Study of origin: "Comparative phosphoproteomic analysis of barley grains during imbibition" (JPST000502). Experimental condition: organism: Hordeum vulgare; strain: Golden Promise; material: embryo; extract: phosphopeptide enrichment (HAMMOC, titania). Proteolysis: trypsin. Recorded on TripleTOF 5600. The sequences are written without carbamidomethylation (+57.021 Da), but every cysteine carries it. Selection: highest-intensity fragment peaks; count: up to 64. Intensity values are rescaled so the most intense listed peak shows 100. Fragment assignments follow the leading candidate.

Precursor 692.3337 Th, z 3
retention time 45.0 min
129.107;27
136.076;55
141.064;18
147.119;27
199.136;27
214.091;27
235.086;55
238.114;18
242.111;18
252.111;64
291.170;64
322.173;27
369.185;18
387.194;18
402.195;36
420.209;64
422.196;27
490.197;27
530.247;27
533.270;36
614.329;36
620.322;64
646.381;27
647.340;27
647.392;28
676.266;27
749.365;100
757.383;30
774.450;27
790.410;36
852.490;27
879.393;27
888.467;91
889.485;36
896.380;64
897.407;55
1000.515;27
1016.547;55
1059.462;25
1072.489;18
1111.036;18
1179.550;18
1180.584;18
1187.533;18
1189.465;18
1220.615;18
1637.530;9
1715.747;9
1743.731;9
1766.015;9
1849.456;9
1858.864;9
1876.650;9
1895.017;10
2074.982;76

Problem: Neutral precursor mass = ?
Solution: Take the m/z, subtract 1.00728, multiply what remains by 3, and you get 2073.979 Da.

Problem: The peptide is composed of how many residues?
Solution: 18 residues.

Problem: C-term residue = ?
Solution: That is lysine (K).

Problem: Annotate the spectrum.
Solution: 291.170 (y(3) +SGK); 420.209 (y(4) +E); 646.381 (y(6) +LL); 774.450 (y(7) +Q); 1016.547 (y(9) +QN); 252.111 (b(2) +NH); 620.322 (b(6)); 749.365 (b(7) +E); 1059.462 (b(9) +M(ox)Y); 1187.533 (b(10) +Q); 402.195 (y(4)-H2O); 235.086 (b(2)-NH3); 136.076 (imm Y)

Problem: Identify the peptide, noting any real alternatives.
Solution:
* NHPSALEM(ox)YQNQLLESGK, firm, 99%